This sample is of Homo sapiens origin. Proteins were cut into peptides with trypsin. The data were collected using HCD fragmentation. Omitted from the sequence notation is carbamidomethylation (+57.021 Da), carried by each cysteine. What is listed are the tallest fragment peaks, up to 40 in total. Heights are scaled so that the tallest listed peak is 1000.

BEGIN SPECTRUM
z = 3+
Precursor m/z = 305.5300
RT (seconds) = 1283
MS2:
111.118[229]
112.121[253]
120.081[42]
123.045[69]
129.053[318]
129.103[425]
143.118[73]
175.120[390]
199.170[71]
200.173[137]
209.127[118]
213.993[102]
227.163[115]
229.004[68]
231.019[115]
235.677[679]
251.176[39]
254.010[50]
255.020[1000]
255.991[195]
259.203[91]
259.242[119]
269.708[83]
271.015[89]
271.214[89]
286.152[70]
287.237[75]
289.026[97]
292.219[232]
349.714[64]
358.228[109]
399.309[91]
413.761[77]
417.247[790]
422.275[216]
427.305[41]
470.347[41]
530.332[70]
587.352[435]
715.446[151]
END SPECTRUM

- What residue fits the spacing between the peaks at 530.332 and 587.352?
  The observed gap, 57.020, agrees with the residue mass of glycine (G), 57.021.

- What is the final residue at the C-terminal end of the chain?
  Arginine, i.e. R.

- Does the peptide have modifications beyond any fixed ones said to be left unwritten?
  None to report.

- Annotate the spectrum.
  y1 175.120
y3 417.247
y3++ 209.127
y4 530.332
y5 587.352
y6 715.446
y6++ 358.228
y7++ 422.275
y2-H2O 286.152
y6-NH3++ 349.714
y7-NH3++ 413.761
internal KKGI 427.305

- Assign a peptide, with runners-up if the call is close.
  AKKGILER
Reliability: 90%